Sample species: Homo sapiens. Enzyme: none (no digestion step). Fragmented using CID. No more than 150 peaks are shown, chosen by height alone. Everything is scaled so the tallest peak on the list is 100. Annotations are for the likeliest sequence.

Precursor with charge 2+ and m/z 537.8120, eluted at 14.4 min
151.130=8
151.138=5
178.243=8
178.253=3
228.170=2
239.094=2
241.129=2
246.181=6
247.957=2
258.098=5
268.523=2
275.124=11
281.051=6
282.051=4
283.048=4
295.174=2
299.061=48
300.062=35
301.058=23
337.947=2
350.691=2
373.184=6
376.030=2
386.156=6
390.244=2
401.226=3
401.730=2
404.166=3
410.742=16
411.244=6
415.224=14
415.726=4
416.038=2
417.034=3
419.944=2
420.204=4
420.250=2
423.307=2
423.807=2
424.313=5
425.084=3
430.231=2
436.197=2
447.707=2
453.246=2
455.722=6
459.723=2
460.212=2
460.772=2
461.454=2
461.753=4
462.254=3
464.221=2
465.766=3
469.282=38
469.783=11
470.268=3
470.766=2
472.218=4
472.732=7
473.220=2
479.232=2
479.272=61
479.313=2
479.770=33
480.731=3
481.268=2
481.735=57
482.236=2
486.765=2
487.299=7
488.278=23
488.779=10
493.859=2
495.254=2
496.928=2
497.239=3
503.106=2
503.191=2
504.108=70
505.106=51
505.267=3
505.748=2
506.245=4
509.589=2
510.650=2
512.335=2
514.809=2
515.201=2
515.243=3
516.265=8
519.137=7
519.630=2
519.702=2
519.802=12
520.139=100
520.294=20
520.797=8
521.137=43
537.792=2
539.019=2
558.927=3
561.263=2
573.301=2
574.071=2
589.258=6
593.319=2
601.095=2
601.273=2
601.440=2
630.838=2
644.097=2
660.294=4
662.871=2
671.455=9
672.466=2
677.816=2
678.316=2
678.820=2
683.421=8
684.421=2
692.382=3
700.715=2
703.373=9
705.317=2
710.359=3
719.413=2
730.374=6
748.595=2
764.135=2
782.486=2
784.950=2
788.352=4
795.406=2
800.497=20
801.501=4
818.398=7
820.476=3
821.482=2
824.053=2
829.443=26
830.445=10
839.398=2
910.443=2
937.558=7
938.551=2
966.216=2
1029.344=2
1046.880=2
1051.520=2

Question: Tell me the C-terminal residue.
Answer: Valine, V.

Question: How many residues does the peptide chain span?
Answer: Its length is 9 residues.

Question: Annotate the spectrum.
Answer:
| m/z | ion |
|---|---|
| 246.181 | y2+ |
| 671.455 | y6+ |
| 800.497 | y7+ |
| 937.558 | y8+ |
| 469.282 | y8++ |
| 275.124 | b2+ |
| 404.166 | b3+ |
| 730.374 | b6+ |
| 829.443 | b7+ |
| 415.224 | b7++ |
| 479.272 | b8++ |
| 228.170 | y2-H2O+ |
| 782.486 | y7-H2O+ |
| 460.772 | y8-NH3++ |
| 386.156 | b3-H2O+ |
| 470.268 | b8-H2O++ |
| 415.726 | b7++ 13C |
| 469.783 | y8++ 13C |
| 470.766 | b8-H2O++ 13C |
| 479.770 | b8++ 13C |
| 801.501 | y7+ 13C |
| 830.445 | b7+ 13C |

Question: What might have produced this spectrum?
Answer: HHERGLVKV (99%)

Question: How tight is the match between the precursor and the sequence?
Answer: The theoretical value, m/z 537.8120, yields a relative error of 0.0 ppm.

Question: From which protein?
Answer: Breakpoint cluster region protein (BCR, P11274), residues 183 to 191.

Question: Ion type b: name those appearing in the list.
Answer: b2, b3, b6, b7 and b8.